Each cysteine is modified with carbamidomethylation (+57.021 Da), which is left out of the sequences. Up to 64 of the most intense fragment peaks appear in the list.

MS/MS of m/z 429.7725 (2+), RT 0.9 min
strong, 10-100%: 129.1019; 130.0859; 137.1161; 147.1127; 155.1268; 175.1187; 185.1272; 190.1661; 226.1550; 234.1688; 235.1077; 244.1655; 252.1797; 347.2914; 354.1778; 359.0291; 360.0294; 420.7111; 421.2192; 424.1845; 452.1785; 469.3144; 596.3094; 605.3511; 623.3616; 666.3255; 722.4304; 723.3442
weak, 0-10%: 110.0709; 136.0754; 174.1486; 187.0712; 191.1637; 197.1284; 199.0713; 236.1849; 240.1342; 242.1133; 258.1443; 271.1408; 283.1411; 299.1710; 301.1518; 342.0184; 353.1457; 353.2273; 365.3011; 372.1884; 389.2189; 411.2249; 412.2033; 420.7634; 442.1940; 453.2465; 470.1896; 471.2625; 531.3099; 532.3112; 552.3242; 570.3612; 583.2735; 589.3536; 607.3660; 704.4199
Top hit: K[Label:13C(6)15N(2)]VAGAATPK[Label:13C(6)15N(2)]
ID confidence: 0.99
Other contenders: none
Chemical formula: C25[13C]12H67N7[15N]4O11 | Precursor error: -0.1 ppm | Share of listed intensity explained: 40% | Protein: Histone H1.3 (H1-3, P16402) | Organism: Homo sapiens | Neutral mass: 857.530 Da
Ions assigned: y1 155.1268, y2 252.1797, y3 353.2273, y6 552.3242, y7 623.3616, y8 722.4304, b2 236.1849, b7 607.3660, b8 704.4199, y1-H2O 137.1161, y2-H2O 234.1688, y7-H2O 605.3511, b7-H2O 589.3536, precursor-H2O^2+ 420.7634, internal AGAA 271.1408, internal VAGA 299.1710, internal GAAT 301.1518

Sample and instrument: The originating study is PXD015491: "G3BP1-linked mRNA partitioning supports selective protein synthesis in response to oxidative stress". Organism: Homo sapiens. Conditions of this sample: strain: PC-3; material: cells; extract: streptavidin pull-down of APEX-biotinylated proteins; silac mix: light empty-vector APEX control and heavy APEX-G3BP1. Enzymatic digestion was performed using trypsin. Acquisition details: instrument Orbitrap Fusion Lumos, fragmentation HCD.